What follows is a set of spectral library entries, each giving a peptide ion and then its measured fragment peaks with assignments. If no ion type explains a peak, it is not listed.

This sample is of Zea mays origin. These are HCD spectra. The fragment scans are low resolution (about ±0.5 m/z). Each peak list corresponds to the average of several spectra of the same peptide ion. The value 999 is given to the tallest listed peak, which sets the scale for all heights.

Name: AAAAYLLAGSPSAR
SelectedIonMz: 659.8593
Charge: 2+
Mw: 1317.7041
productMz: [175.15,214.19,420.27,430.33,517.33,561.43,562.42,574.40,674.53,740.52,758.53,759.52,1034.64]
relInt: [105,337,116,205,185,168,40,873,70,31,999,273,350]
label: ["y1","b3","a5","y4 or b5-H2O","y5","b6","b6 M+1","y6","b7","y8-H2O","y8","y8 M+1","y10"]
Reliability: 0.99

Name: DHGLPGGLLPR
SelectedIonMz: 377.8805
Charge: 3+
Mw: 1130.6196
productMz: [175.13,253.16,292.15,310.17,385.28,386.29,395.27,498.46,555.43,577.38,612.45,634.41]
relInt: [707,435,156,999,500,66,253,108,175,47,283,180]
label: ["y1","b2","b3-H2O","b3","y3","y3 M+1","a4","y4","y5","b6","y6","b7"]
Reliability: 0.98

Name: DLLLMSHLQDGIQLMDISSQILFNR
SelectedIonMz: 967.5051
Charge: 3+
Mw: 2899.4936
productMz: [175.14,201.20,229.16,272.20,289.19,342.28,436.29,549.41,612.52,662.50,733.17,789.76,790.58,877.61,878.57,923.65,964.62,1051.68,1052.74,1077.69,1078.68,1166.65,1167.70,1192.69,1193.71,1223.72,1308.79,1323.76,1324.75,1336.83,1436.87,1437.91,1464.83,1465.80]
relInt: [195,295,301,131,212,274,562,458,133,279,161,259,233,462,217,189,999,260,139,373,211,197,125,647,321,483,138,391,254,500,186,150,237,170]
label: ["y1","a2","b2","y2-NH3","y2","b3","y3","y4","b11(2+)","y5","b13(2+)","b14(2+)","y6","y7","y7 M+1","b8","y8","b9","b9 M+1","y9","y9 M+1","b10","b10 M+1","y10","y10 M+1","b11 or y21(2+)","a12","y11","y11 M+1","y23(2+) or b12","y12","y12 M+1","b13","b13 M+1"]
Reliability: 0.99